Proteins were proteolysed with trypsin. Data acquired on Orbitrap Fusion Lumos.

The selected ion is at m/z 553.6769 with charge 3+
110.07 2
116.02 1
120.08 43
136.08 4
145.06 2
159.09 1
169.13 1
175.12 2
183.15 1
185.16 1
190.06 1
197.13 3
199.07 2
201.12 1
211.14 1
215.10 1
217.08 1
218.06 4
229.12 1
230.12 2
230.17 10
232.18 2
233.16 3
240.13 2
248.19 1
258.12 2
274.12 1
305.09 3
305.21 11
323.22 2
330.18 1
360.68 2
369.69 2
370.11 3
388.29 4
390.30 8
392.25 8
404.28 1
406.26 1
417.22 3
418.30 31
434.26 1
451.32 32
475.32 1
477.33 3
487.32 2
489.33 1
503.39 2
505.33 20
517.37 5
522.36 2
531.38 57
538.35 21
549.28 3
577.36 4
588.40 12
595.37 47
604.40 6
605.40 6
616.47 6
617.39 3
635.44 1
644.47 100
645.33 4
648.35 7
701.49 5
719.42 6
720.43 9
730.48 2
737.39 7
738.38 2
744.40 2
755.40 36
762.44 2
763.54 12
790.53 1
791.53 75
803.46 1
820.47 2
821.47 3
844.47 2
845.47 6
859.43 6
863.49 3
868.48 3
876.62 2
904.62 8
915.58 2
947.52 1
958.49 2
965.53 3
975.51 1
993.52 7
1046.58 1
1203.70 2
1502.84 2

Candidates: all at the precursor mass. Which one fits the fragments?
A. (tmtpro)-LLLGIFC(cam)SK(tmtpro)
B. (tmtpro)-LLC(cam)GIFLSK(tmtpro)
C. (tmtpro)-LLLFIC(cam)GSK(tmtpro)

C, that is, (tmtpro)-LLLFIC(cam)GSK(tmtpro).

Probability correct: 99%
Assigned peaks:
ion	m/z
y1	451.32
y2	538.35
y3	595.37
y4	755.40
y5	868.48
b1	418.30
b2	531.38
b3	644.47
b4	791.53
b5	904.62
y3-H2O	577.36
y4-H2O	737.39
y4-NH3	738.38
y4-NH3++	369.69
a1	390.30
a2	503.39
a3	616.47
a4	763.54
a5	876.62
internal-GS	145.06
internal-C(cam)G-CO	190.06
internal-C(cam)G	218.06
internal-IC(cam)	274.12
internal-C(cam)GS	305.09
immonium F	120.08
tag ion	305.21